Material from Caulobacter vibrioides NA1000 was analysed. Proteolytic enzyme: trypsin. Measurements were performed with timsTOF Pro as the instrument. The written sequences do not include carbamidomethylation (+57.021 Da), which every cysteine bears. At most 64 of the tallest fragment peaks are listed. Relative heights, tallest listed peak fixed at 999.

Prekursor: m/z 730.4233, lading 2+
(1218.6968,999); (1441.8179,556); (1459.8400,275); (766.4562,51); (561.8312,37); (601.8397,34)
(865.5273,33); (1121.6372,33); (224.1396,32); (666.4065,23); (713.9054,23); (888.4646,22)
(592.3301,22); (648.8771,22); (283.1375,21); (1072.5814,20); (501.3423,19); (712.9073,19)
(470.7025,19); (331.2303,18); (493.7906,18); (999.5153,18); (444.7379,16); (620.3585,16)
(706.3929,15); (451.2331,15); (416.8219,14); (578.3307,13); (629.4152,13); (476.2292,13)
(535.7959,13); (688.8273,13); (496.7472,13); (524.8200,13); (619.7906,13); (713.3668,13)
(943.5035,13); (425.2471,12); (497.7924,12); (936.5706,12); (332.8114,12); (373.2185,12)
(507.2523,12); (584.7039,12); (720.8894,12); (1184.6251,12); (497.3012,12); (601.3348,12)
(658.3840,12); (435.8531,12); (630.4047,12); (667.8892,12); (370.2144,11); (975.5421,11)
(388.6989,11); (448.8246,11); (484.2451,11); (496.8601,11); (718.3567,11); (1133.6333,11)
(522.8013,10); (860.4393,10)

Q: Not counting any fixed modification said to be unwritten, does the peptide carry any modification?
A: None.

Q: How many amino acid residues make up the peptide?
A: The peptide is 14 residues long.

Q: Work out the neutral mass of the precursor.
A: 1458.832 Da, where the mass equals 2 times (m/z − 1.00728).

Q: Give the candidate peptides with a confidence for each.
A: QLPQGAVHQGLALK [secure, 99%]

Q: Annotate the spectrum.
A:
b2-H2O 224.1396
y3 331.2303
y10^2 497.3012
y5 501.3423
b5-NH3 507.2523
y12-NH3^2 601.3348
y13^2 666.4065
y7 766.4562
y8 865.5273
y9 936.5706
b10-NH3 999.5153
y11 1121.6372
y12 1218.6968
parent 1459.8400

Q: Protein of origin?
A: 23S rRNA Gm2251 methyltransferase (CCNA_01297, A0A0H3C674), residues 93 to 106.

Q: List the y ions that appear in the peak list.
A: y3, y5, y7, y8, y9, y10, y11, y12 and y13.

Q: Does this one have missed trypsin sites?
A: Missed cleavages: none.